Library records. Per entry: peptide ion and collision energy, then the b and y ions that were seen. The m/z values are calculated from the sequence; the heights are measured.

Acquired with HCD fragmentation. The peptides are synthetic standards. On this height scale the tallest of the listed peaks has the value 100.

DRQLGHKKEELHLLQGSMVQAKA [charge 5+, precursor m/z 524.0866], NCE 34
145.097 [1] y3 2+
209.126 [4] y4 2+
218.150 [55] y2
258.661 [15] y5 2+
272.135 [4] b2
289.187 [50] y3
354.183 [8] b6 2+
417.246 [61] y4
418.230 [34] b7 2+
482.278 [38] b8 2+
491.264 [88] b12 3+
513.278 [7] b4
516.314 [52] y5
528.958 [100] b13 3+
546.799 [3] b9 2+
566.653 [53] b14 3+
570.299 [9] b5
573.321 [3] y11 2+
609.339 [34] b15 3+
611.320 [9] b10 2+
628.346 [26] b16 3+
647.354 [13] y6
657.357 [22] b17 3+
667.862 [9] b11 2+
707.358 [11] b6
736.392 [32] b12 2+
792.934 [20] b13 2+
835.453 [6] b7
849.476 [14] b14 2+
985.532 [4] b17 2+

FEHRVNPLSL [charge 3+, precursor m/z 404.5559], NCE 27
110.071 [2] imm H
132.102 [41] y1
219.134 [27] y2
277.118 [7] b2
285.643 [1] b4 2+
335.177 [1] b5 2+
392.198 [100] b6 2+
414.177 [2] b3
440.725 [84] b7 2+
497.267 [22] b8 2+
540.783 [31] b9 2+
570.278 [3] b4
669.347 [3] b5
783.390 [54] b6
993.526 [1] b8

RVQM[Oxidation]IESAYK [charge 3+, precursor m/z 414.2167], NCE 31
147.113 [93] y1
192.621 [9] b3 2+
256.177 [30] b2
266.139 [12] b4 2+
310.176 [43] y2
381.213 [10] y3
384.235 [100] b3
387.202 [9] b6 2+
468.245 [50] y4
531.271 [63] b4
597.288 [40] y5
644.355 [21] b5
710.372 [8] y6

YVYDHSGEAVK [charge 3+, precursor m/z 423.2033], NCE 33
147.113 [100] y1
246.181 [24] y2
263.139 [15] b2
317.218 [19] y3
364.190 [62] y7 2+
383.164 [3] b6 2+
421.704 [37] y8 2+
426.202 [3] b3
503.235 [43] y9 2+
552.770 [14] y10 2+
590.314 [73] y6
678.288 [5] b5
727.373 [36] y7
842.400 [34] y8
951.384 [4] b8
1005.464 [6] y9

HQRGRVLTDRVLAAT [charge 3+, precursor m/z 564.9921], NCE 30
120.066 [76] y1
191.103 [19] y2
318.178 [42] b5 2+
367.712 [16] b6 2+
532.291 [100] b9 2+
630.393 [45] y6
636.375 [14] y12 2+
787.455 [12] b14 2+
1058.620 [11] y10

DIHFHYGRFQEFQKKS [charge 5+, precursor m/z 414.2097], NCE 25
106.050 [22] y1
229.118 [17] b2
234.145 [28] y2
319.187 [24] y5 2+
325.656 [27] b5 2+
362.240 [24] y3
366.177 [26] b3
418.891 [43] y10 3+
434.544 [7] b10 3+
473.246 [100] y11 3+
477.558 [42] b11 3+
490.298 [9] y4
513.246 [10] b4
518.932 [19] y12 3+
526.581 [8] b12 3+
567.955 [29] y13 3+
627.833 [15] y10 2+
637.367 [7] y5
650.305 [9] b5
651.312 [7] b10 2+
709.365 [17] y11 2+
715.834 [18] b11 2+
789.368 [8] b12 2+

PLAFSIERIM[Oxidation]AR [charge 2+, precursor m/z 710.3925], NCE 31
175.119 [85] y1
211.144 [94] b2
246.156 [21] y2
282.181 [100] b3
393.191 [6] y3
429.250 [22] b4
452.755 [2] y7 2+
496.271 [5] y8 2+
506.276 [14] y4
516.282 [19] b5
569.805 [11] y9 2+
587.818 [4] b10 2+
605.324 [15] y10 2+
623.337 [5] b11 2+
629.366 [8] b6
661.866 [12] y11 2+
662.377 [39] y5
758.408 [17] b7
914.509 [13] b8
991.535 [4] y8
1027.594 [5] b9
1174.629 [6] b10
1245.666 [13] b11

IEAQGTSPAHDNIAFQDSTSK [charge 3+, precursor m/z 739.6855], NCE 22
147.113 [3] y1
243.134 [70] b2
314.171 [19] b3
422.225 [4] y4
442.230 [15] b4
537.251 [3] y5
611.278 [6] b12 2+
665.310 [6] y6
667.820 [6] b13 2+
687.331 [4] b7
703.339 [5] b14 2+
765.863 [12] y14 2+
809.379 [16] y15 2+
812.378 [10] y7
859.903 [17] y16 2+
883.416 [16] y8
888.413 [85] y17 2+
952.443 [28] y18 2+
987.961 [100] y19 2+
1052.483 [15] y20 2+

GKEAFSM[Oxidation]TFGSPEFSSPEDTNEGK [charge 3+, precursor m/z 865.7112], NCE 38
147.113 [8] y1
186.124 [25] b2
204.134 [35] y2
315.166 [38] b3
333.177 [16] y3
386.203 [10] b4
445.199 [33] y8 2+
447.220 [32] y4
488.715 [2] y9 2+
533.272 [16] b5
548.267 [53] y5
620.304 [11] b6
663.294 [43] y6
767.339 [5] b7
792.337 [23] y7
868.387 [6] b8
889.390 [100] y8
976.422 [28] y9
1063.454 [24] y10
1072.477 [3] b10
1159.509 [9] b11
1210.522 [11] y11
1339.565 [4] y12
1436.618 [4] y13

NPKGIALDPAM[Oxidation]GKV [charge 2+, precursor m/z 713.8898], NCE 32
212.103 [11] b2
246.181 [9] y2
303.203 [15] y3
340.198 [18] b3
397.219 [20] b4
405.229 [2] b8 2+
450.238 [14] y4
453.756 [4] b9 2+
489.274 [4] b10 2+
510.303 [20] b5
521.275 [5] y5
562.792 [1] b11 2+
581.341 [12] b6
608.342 [34] y12 2+
618.328 [100] y6
655.350 [2] b13 2+
656.868 [21] y13 2+
694.425 [12] b7
733.355 [13] y7
809.452 [40] b8
846.439 [10] y8
906.504 [4] b9
917.476 [21] y9
977.541 [6] b10
1030.560 [8] y10
1087.582 [37] y11
1124.577 [4] b11
1181.598 [3] b12
1215.677 [6] y12

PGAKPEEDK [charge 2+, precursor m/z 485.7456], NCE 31
147.113 [40] y1
155.081 [29] b2
226.119 [48] b3
262.140 [57] y2
309.142 [4] y5 2+
354.214 [34] b4
391.182 [12] y3
408.709 [5] y7 2+
412.693 [14] b8 2+
437.219 [37] y8 2+
451.266 [9] b5
520.225 [5] y4
580.309 [11] b6
617.278 [100] y5
709.352 [27] b7
745.373 [17] y6
816.410 [24] y7
824.378 [27] b8
873.431 [58] y8